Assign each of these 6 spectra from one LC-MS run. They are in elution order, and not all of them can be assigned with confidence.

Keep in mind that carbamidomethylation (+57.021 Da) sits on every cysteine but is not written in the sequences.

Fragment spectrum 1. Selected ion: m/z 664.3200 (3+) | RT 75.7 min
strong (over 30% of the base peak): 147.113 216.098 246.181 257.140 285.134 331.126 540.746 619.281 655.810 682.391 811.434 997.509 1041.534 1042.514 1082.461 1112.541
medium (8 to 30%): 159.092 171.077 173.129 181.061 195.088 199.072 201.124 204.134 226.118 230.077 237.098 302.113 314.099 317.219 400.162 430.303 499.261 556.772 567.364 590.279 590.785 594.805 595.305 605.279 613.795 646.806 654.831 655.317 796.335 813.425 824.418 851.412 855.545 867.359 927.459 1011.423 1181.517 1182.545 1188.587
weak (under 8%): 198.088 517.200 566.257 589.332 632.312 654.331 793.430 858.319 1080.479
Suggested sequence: FCKNLTNDWEDHLAVK as its M+1 isotope
Confidence: 75%
Could also be: FCKN[Deamidated]LTNDWEDHLAVK (15%)
The 1 Da shift has two readings: isotope or deamidation.
Marked peaks under the best match:
  147.113 y1
  159.092 W immonium
  246.181 y2
  317.219 y3
  331.126 int TND
  430.303 y4
  499.261 y8²⁺
  556.772 y9²⁺
  567.364 y5
  605.279 y10-NH3²⁺
  613.795 y10²⁺
  655.317 y11-H2O²⁺
  655.810 y11-NH3²⁺
  682.391 y6
  793.430 y7-H2O
  811.434 y7
  997.509 y8
  1112.541 y9

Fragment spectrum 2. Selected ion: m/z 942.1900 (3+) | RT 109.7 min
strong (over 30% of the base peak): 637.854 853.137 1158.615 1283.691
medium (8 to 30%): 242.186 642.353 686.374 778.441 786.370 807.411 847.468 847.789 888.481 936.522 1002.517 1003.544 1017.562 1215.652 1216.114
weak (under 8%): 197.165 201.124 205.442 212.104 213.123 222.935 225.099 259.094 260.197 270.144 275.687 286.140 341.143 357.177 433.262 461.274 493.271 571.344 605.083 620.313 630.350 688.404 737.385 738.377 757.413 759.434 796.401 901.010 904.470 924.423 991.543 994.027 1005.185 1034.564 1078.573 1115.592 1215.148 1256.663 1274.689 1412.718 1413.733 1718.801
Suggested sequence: [Acetyl]-PKKISELDAFLKEPALNEANLSNLK
Confidence: 99%
Could also be: nothing close
Molecular formula: C127H210N32O40 | Calculated monoisotopic mass: 2823.5382 Da | Share of listed intensity explained: 51% | Bonds covered: 15 of 24
Marked peaks:
  242.186 y2-H2O
  260.197 y2
  357.177 int LNE
  461.274 y4
  642.353 y12²⁺
  688.404 y6
  759.434 y7
  853.137 y23³⁺
  888.481 y8
  901.010 y16²⁺
  936.522 y17²⁺
  994.027 y18²⁺
  1002.517 y9
  1115.592 y10
  1158.615 y21²⁺
  1215.148 y22²⁺
  1215.652 y22²⁺ iso1
  1274.689 b23-NH3²⁺
  1283.691 y12
  1412.718 y13
  1413.733 y13 iso1

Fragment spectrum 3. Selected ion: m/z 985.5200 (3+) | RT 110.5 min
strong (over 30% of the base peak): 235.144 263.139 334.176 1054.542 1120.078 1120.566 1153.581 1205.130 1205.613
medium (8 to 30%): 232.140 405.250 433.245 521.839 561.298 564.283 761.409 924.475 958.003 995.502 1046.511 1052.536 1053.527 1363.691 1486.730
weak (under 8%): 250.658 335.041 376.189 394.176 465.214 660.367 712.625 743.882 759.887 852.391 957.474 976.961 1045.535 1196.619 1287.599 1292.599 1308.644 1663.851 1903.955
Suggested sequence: [Acetyl]-LKYVAVMPPHIGDQPLTGAYTVTLDGR
Confidence: 98%
Could also be: nothing close
Molecular formula: C134H212N34O39S | Calculated monoisotopic mass: 2953.5372 Da | Share of listed intensity explained: 49% | Bonds covered: 13 of 26
Marked peaks:
  232.140 y2
  334.176 int YVA
  433.245 int YVAV
  561.298 y5
  660.367 y6
  761.409 y7
  924.475 y8
  957.474 y18²⁺
  995.502 y9
  1045.535 y20-H2O²⁺
  1052.536 y10
  1054.542 y20²⁺
  1120.078 y21²⁺
  1153.581 y11
  1196.619 y23-NH3²⁺
  1205.130 y23²⁺
  1663.851 y16

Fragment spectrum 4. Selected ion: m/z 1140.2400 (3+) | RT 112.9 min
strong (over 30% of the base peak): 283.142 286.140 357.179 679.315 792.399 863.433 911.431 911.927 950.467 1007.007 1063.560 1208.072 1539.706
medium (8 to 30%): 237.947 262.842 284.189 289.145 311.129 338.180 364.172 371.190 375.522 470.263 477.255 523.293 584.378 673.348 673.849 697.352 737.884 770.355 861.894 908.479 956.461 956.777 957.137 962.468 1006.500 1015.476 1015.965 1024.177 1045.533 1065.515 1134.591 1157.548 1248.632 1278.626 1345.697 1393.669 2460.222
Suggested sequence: [Carbamyl]-GHGKKVADALTNAVAHVDDMPNALSALSDLHAH
Confidence: 90%
Could also be: nothing close
Molecular formula: C145H232N46O48S | Calculated monoisotopic mass: 3417.6848 Da | Share of listed intensity explained: 48% | Bonds covered: 10 of 32
Marked peaks:
  283.142 int PNA
  286.140 int VAD
  357.179 int VADA
  364.172 y3
  371.190 int ADAL
  477.255 y4
  673.348 y13²⁺
  673.849 y13²⁺ iso1
  679.315 y6
  792.399 y7
  863.433 y8
  950.467 y9
  1045.533 y10-H2O
  1063.560 y10
  1134.591 y11
  1248.632 y12
  1278.626 b25²⁺
  1345.697 y13

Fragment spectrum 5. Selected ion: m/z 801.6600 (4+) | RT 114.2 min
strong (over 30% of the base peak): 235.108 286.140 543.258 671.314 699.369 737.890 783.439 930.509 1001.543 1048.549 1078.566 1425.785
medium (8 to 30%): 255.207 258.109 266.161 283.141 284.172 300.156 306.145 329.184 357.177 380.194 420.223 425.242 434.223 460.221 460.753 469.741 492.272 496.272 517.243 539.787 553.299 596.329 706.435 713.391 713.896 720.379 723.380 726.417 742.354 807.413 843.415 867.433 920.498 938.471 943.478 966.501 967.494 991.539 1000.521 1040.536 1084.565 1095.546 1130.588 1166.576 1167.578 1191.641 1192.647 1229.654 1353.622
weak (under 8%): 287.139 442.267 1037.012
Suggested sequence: SDHLGHRAYAPGGPAYQPVVEAFGTDILHK
Confidence: 90%
Could also be: nothing close
Molecular formula: C145H215N41O42 | Calculated monoisotopic mass: 3202.5948 Da | Share of listed intensity explained: 41% | Bonds covered: 9 of 29
Marked peaks:
  266.161 y2-H2O
  283.141 int APGG
  284.172 y2
  300.156 int VEA
  306.145 int AYA
  380.194 int PGGPA
  425.242 int PVVE
  460.221 int PAYQ
  492.272 y9-H2O²⁺
  543.258 int PGGPAY
  699.369 y20³⁺
  713.391 y13²⁺
  713.896 y13²⁺ iso1
  726.417 y6
  783.439 y7
  930.509 y8
  1001.543 y9
  1048.549 y20²⁺
  1130.588 y10
  1229.654 y11
  1425.785 y13

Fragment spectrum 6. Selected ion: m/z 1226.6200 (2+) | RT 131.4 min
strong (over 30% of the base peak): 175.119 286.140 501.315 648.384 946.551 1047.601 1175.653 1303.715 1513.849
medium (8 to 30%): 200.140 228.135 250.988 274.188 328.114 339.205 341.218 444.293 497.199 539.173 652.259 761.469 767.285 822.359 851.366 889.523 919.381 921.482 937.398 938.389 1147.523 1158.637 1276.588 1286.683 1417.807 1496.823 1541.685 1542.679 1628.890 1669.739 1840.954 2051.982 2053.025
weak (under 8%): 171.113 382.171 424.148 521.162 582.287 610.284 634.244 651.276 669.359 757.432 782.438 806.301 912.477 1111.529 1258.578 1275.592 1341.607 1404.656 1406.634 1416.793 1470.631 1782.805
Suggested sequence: [Acetyl]-LDLNGGPDDPLQQTGQLFGGLVR
Confidence: 99%
Could also be: nothing close
Molecular formula: C107H170N30O36 | Calculated monoisotopic mass: 2451.2394 Da | Share of listed intensity explained: 67% | Bonds covered: 15 of 22
Marked peaks:
  171.113 int GL
  175.119 y1
  200.140 int LN-CO
  228.135 int LN
  274.188 y2
  328.114 int PDD
  339.205 int PLQ
  444.293 y4
  501.315 y5
  648.384 y6
  757.432 y14²⁺
  761.469 y7
  889.523 y8
  912.477 y17-NH3²⁺
  946.551 y9
  1047.601 y10
  1158.637 y11-NH3
  1175.653 y11
  1286.683 y12-NH3
  1303.715 y12
  1416.793 y13
  1417.807 y13 iso1
  1496.823 y14-NH3
  1513.849 y14
  1628.890 y15
  1840.954 y17

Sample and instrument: Source species: Homo sapiens. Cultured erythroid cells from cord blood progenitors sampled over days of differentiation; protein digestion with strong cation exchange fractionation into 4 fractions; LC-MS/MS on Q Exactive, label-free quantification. Experimental condition: material: cord blood-derived erythroid cells; fraction: SCX fraction 3; method: Q Exactive, label-free. How were the ions fragmented? By HCD.